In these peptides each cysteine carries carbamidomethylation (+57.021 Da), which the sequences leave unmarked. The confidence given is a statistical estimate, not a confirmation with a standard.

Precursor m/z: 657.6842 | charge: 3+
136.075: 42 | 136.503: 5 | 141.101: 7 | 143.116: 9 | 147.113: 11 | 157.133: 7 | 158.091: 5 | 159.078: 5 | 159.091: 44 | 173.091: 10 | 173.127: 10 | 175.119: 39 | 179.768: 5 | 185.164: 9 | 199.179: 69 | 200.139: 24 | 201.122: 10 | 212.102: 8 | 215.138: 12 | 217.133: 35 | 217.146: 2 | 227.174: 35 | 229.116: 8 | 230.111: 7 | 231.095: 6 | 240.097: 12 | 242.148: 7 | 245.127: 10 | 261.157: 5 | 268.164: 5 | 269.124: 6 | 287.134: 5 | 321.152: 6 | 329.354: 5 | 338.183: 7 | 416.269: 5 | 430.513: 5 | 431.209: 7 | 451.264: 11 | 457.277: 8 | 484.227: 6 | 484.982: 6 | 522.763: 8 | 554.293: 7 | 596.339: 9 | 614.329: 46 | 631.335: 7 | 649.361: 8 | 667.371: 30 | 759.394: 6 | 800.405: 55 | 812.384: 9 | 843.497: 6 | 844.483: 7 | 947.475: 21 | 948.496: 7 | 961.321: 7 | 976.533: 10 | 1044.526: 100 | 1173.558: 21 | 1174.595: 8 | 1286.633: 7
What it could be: {"ILTAAGSAIEPFWYLYR": "very strong"}
PTMs: none
Molecular formula: C96H139N21O24
Monoisotopic mass: 1970.0302 Da
Explained intensity: 68%
Bond coverage: 9 of 16
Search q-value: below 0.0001
From protein: Cytochrome b5 heme-binding domain-containing protein (PTTT1_LOCUS47413, A0A8J9TLS5)
Location: 160-176
Neutral mass: 1970.031 Da
Order not shown by the fragments: T3-I9
Assigned peaks:
136.075: 42 "Y immonium" | 136.503: 5 "none" | 141.101: 7 "none" | 143.116: 9 "none" | 147.113: 11 "none" | 157.133: 7 "none" | 158.091: 5 "y1-NH3" | 159.078: 5 "none" | 159.091: 44 "W immonium" | 173.091: 10 "int. TA" | 173.127: 10 "none" | 175.119: 39 "y1" | 179.768: 5 "none" | 185.164: 9 "none" | 199.179: 69 "a2" | 200.139: 24 "none" | 201.122: 10 "none" | 212.102: 8 "none" | 215.138: 12 "int. LT" | 217.133: 35 "int. PF-CO" | 217.146: 2 "none" | 227.174: 35 "b2" | 229.116: 8 "none" | 230.111: 7 "none" | 231.095: 6 "none" | 240.097: 12 "none" | 242.148: 7 "none" | 245.127: 10 "int. PF" | 261.157: 5 "none" | 268.164: 5 "none" | 269.124: 6 "none" | 287.134: 5 "int. AAGS" | 321.152: 6 "y2-NH3" | 329.354: 5 "none" | 338.183: 7 "y2" | 416.269: 5 "none" | 430.513: 5 "none" | 431.209: 7 "int. PFW" | 451.264: 11 "y3" | 457.277: 8 "none" | 484.227: 6 "none" | 484.982: 6 "none" | 522.763: 8 "y7 2+" | 554.293: 7 "none" | 596.339: 9 "b7-H2O" | 614.329: 46 "y4" | 631.335: 7 "none" | 649.361: 8 "none" | 667.371: 30 "b8-H2O" | 759.394: 6 "none" | 800.405: 55 "y5" | 812.384: 9 "none" | 843.497: 6 "none" | 844.483: 7 "none" | 947.475: 21 "y6" | 948.496: 7 "none" | 961.321: 7 "none" | 976.533: 10 "none" | 1044.526: 100 "y7" | 1173.558: 21 "y8" | 1174.595: 8 "none" | 1286.633: 7 "none"

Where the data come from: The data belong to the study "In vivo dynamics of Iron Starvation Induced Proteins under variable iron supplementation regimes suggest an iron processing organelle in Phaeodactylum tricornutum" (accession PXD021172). Source organism: Phaeodactylum tricornutum. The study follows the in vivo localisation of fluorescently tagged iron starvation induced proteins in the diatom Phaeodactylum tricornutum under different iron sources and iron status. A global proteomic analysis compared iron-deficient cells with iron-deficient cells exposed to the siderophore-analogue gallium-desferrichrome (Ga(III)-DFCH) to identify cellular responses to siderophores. The proteins had been digested by trypsin. Instrument for these spectra: Q Exactive Plus.